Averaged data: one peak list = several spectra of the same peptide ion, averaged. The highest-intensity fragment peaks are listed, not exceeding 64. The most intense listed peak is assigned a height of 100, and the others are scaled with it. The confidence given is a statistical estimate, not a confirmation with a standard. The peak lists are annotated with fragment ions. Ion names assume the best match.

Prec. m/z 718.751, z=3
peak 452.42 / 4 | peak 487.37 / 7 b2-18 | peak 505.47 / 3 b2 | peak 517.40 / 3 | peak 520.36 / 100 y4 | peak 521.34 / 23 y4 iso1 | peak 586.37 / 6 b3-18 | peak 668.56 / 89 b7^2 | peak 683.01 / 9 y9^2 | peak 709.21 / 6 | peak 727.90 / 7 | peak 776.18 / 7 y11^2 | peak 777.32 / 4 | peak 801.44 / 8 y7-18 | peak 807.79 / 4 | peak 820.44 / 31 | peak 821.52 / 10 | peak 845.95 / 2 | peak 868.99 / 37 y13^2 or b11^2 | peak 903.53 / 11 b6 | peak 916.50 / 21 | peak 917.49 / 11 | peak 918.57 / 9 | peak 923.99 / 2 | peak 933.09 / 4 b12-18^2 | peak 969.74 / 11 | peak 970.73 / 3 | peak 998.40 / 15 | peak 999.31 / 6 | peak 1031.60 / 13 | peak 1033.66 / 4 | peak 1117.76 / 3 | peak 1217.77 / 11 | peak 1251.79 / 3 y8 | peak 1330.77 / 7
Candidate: (itraq8)-ISVDALK(itraq8)PSDTFPR
Reliability: 0.99
Also possible: nothing close
Calculated monoisotopic mass: 2153.2306 Da
Explained intensity: 62%
Source protein: Glycine dehydrogenase (decarboxylating) 2, mitochondrial (GLDP2, O80988)
Organism: Arabidopsis thaliana
Stretches of unproven order: I1-S2, D4-A5, P8-D10, T11-R14

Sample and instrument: The sample derives from Arabidopsis thaliana. Acquired with CID fragmentation. Expect fragment mass errors of up to 0.5 m/z.